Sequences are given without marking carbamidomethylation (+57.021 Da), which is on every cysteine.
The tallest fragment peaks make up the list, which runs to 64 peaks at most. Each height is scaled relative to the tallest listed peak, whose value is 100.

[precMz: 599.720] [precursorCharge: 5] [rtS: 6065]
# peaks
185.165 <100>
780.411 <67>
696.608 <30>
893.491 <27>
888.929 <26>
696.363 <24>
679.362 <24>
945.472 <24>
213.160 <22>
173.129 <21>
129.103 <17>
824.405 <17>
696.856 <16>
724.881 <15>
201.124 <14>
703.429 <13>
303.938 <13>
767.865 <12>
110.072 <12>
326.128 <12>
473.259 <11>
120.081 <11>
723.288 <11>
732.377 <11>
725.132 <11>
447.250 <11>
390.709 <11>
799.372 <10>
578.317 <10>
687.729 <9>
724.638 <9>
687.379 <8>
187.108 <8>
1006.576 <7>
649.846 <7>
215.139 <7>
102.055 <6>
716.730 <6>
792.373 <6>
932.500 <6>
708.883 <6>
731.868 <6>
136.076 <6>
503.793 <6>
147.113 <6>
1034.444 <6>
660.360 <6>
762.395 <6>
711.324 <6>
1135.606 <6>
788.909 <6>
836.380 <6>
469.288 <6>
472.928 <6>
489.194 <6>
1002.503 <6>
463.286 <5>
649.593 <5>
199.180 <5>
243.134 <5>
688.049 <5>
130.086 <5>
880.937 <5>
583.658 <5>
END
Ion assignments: 102.055: imm. E | 110.072: imm. H | 120.081: imm. F | 129.103: y1-H2O | 130.086: y1-NH3 | 136.076: imm. Y | 147.113: y1 | 185.165: a2 | 213.160: b2 | 215.139: internal IT | 243.134: internal LE | 326.128: internal GMH | 390.709: y7^2+ | 447.250: y8^2+ | 463.286: y4 | 489.194: internal GMHY | 503.793: y9^2+ | 578.317: y5 | 583.658: y15^3+ | 679.362: y6 | 687.379: y18^3+ | 762.395: y7-H2O | 780.411: y7 | 893.491: y8 | 932.500: y16^2+ | 1006.576: y9 | 1135.606: y10
Top hit: VIGMHYFSPVDKMQLLEIITTDKTSK
How sure: 90%
Elemental formula: C135H220N32O40S2
Matched intensity: 51%
Backbone bonds with an ion: 12 of 25
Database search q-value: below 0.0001
Source protein: Trifunctional enzyme subunit alpha, mitochondrial (Hadha, Q8BMS1)
Protein positions: 494-519
Protein's organism: Mus musculus
Residues whose order the peaks leave open: V1-I2, G3-S8, P9-V10, K12-L16, K23-S25

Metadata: The biological material was derived from Mus musculus. Conditions of this sample: genotype: wild type; health: healthy. The sample was digested using trypsin. Which instrument and fragmentation? Q Exactive HF-X and HCD.